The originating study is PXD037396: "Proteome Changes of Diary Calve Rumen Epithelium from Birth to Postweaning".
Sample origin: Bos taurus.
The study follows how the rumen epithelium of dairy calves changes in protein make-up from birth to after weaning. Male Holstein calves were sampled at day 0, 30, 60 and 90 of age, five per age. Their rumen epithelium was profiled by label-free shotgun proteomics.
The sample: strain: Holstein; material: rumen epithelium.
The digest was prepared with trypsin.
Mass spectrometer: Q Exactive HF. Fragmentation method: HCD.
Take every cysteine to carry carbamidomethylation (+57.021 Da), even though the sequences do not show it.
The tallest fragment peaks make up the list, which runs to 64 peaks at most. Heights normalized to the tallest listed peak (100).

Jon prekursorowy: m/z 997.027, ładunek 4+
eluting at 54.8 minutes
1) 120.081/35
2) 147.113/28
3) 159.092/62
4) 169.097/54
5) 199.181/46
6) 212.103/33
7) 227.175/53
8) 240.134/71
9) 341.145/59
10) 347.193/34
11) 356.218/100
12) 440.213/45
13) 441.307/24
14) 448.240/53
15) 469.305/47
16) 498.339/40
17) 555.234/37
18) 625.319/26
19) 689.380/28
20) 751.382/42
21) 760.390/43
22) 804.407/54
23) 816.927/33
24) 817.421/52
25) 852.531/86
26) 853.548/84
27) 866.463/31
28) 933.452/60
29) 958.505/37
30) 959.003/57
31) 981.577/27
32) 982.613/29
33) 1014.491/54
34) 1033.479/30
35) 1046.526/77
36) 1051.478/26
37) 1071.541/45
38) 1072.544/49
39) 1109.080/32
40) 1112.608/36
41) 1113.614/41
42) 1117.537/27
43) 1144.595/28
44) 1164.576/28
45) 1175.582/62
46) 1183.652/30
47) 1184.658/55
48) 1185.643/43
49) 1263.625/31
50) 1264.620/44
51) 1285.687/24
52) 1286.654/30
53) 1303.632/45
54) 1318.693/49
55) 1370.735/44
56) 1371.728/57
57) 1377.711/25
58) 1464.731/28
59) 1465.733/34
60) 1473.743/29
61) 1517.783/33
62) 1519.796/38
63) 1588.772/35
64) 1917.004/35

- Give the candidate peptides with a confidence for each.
  ILEIPYKGEELSM[Oxidation]LVLLPNEVDGLQELEDQLTAEK
How sure: 0.99

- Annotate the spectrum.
  147.113 y1
199.181 a2
227.175 b2
341.145 internal PNE
347.193 y3
356.218 b3
440.213 internal PNEV
441.307 a4
448.240 y4
469.305 b4
689.380 y6
751.382 b13-H2O^2+
760.390 b13^2+
804.407 y7
816.927 b14^2+
866.463 b15^2+
933.452 y8
1014.491 y18^2+
1046.526 y9
1175.582 y10
1285.687 b11
1303.632 y11
1473.743 y13
1517.783 b27-H2O^2+
1588.772 y14

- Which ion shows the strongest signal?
  m/z 356.218: b3, the first 3 residues (ILE), charge 1+.

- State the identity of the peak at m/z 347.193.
  Ion y3 is the peak at m/z 347.193: the last 3 residues (AEK), charge 1+.

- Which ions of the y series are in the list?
  y1, y3, y4, y6, y7, y8, y9, y10, y11, y13, y14 and y18.

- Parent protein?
  Serpin domain-containing protein (LOC786410, F1MMS7), residues 264 to 298 (not unique: other genes encoding it, 2).